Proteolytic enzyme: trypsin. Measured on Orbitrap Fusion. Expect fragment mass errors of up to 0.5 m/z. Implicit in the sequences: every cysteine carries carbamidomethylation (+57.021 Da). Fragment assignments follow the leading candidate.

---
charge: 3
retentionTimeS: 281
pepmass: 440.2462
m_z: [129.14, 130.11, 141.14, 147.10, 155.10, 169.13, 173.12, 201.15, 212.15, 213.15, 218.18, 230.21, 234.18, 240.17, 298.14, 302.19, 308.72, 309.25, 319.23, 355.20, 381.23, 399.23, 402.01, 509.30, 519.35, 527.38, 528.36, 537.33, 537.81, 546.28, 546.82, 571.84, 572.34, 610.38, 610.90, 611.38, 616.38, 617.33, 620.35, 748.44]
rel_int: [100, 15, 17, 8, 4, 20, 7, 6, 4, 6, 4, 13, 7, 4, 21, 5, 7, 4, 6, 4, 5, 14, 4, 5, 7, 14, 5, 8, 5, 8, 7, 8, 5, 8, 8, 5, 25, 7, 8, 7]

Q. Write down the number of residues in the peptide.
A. Peptide length = 11 residues.

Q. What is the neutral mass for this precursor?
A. First m/z − 1.00728, then × 3: 1317.717 Da.

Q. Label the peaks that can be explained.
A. 147.10 y1; 234.18 y2; 620.35 y5; 748.44 y6; 546.28 y9^2; 610.38 y10^2; 129.14 y1-H2O; 537.33 y9-H2O^2

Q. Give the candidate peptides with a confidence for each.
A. VKETLKEQESK
Confidence: near certain